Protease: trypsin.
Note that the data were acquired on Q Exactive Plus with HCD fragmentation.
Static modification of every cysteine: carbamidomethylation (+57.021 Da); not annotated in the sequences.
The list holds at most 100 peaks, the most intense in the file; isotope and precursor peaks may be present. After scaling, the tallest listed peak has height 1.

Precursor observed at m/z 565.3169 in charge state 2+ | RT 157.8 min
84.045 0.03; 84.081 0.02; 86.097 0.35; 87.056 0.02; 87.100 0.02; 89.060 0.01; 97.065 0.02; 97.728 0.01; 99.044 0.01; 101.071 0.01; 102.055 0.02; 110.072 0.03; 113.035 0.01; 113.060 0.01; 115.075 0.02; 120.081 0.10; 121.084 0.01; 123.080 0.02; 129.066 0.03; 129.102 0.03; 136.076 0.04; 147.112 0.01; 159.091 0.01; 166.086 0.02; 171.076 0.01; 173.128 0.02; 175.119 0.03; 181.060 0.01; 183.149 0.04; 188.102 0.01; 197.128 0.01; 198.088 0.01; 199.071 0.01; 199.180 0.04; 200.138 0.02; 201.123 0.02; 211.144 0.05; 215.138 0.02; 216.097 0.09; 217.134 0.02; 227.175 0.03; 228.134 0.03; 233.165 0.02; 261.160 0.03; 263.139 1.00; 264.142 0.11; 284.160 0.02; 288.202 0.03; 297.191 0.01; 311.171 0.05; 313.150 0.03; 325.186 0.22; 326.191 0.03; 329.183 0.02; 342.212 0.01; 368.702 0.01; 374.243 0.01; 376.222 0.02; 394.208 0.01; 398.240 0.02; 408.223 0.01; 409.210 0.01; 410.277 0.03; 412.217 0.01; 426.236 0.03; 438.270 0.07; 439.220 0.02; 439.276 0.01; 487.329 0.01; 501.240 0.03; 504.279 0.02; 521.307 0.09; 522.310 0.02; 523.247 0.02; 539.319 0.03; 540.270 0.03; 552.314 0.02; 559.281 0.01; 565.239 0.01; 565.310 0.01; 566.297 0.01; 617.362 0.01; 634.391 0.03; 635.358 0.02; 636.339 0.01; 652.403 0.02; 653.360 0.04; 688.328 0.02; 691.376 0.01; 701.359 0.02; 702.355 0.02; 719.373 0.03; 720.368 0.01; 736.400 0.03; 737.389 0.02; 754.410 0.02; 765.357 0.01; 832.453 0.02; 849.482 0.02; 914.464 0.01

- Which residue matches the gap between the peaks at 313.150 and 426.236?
  With a residue mass of 113.084, leucine or isoleucine (L/I) matches the gap of 113.086.

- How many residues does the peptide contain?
  Peptide length = 10 residues.

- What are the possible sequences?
  TNPLNITLPF, 0.99

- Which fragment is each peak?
  - 86.10: immonium L/I
- 87.06: immonium N
- 87.10: immonium L/I iso1
- 120.08: immonium F
- 121.08: immonium F iso1
- 166.09: y1
- 183.15: int PL-CO
- 188.10: a2
- 197.13: int IT-H2O
- 198.09: b2-H2O
- 199.07: b2-NH3
- 200.14: int LN-CO
- 211.14: int PL
- 215.14: int IT
- 216.10: b2
- 228.13: int LN
- 263.14: y2
- 264.14: y2 iso1
- 311.17: int NIT-H2O
- 313.15: b3
- 325.19: int NPL
- 326.19: int NPL iso1
- 329.18: int NIT
- 376.22: y3
- 398.24: a4
- 408.22: b4-H2O
- 409.21: b4-NH3
- 426.24: b4
- 438.27: int PLNI
- 439.28: int PLNI iso1
- 523.25: b5-NH3
- 539.32: int PLNIT
- 636.34: b6-NH3
- 652.40: int PLNITL
- 653.36: b6
- 736.40: b7-H2O
- 754.41: b7
- 849.48: b8-H2O

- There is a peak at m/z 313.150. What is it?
  The peak at m/z 313.150 belongs to b3, i.e. the first 3 residues (TNP), charge 1+.